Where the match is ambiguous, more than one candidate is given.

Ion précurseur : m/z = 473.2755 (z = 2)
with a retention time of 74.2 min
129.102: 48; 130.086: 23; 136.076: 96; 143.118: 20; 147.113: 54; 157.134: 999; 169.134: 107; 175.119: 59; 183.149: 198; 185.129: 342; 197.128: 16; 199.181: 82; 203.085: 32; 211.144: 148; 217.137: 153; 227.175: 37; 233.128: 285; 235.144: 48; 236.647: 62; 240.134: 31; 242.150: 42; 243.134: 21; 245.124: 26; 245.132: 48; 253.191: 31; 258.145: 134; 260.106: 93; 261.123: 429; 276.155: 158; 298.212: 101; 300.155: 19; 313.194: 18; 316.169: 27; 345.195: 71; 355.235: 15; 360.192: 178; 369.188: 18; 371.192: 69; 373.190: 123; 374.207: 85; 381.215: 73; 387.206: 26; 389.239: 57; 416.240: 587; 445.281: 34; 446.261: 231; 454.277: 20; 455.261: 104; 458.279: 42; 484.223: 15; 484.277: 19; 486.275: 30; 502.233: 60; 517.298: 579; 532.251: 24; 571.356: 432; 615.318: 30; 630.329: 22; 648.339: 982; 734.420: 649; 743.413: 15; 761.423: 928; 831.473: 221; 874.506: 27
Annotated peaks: {"129.102": "y1-H2O", "130.086": "y1-NH3", "147.113": "y1", "157.134": "a2", "185.129": "b2", "199.181": "int. LI-CO", "203.085": "int. MA", "217.137": "int. IM-CO", "227.175": "int. LI", "242.150": "int. AGL", "243.134": "int. LE", "245.132": "int. IM", "258.145": "y2-H2O", "260.106": "int. MAG", "276.155": "y2", "298.212": "b3", "300.155": "int. GLE", "316.169": "int. IMA", "371.192": "int. AGLE", "373.190": "int. IMAG", "381.215": "y7++", "389.239": "y3", "446.261": "y4", "517.298": "y5", "630.329": "y6-H2O", "648.339": "y6", "743.413": "y7-H2O", "761.423": "y7", "874.506": "y8"}
Assignment: ALIMAGLEK 0.99
PTMs: none; Chemical formula: C42H76N10O12S; Calculated mass: 944.5365 Da; Mass error: -0.0 ppm; Backbone bonds with an ion: 8 of 8; Protein: 3-oxoacyl-[acyl-carrier-protein] synthase (CHLRE_11g467723v5, A0A2K3D7U3); Species: Chlamydomonas reinhardtii; Neutral mass: 944.536 Da; Residues the ladder does not order: none
Further peaks fit a co-eluting peptide: LPYVPLSR (2+, m/z 472.78): y1 175.119, b2 211.144, b3 374.207, y5 571.356, y6 734.420, y7 831.473

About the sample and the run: This one is from Chlamydomonas reinhardtii. Recorded for this sample: material: soluble secretome of mating gametes; extract: SDS-PAGE gel slice, tryptic digest. The protease used was trypsin. Which instrument? Orbitrap Fusion.